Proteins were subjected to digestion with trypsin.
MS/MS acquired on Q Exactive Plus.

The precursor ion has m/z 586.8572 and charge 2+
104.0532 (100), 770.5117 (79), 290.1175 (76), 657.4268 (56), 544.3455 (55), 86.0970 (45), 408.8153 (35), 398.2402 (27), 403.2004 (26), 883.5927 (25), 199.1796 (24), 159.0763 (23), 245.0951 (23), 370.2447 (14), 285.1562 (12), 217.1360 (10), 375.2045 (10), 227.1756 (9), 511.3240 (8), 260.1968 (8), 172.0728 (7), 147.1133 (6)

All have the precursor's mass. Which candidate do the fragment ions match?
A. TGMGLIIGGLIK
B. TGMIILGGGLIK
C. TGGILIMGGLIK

The answer is B.

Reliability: 0.99
Annotated peaks:
imm L/I: 86.0970
imm M: 104.0532
y1: 147.1133
b2: 159.0763
internal GGG: 172.0728
internal II-CO: 199.1796
internal II: 227.1756
y2: 260.1968
internal LGGG: 285.1562
b3: 290.1175
a4: 375.2045
b4: 403.2004
y6: 544.3455
y7: 657.4268
y8: 770.5117
y9: 883.5927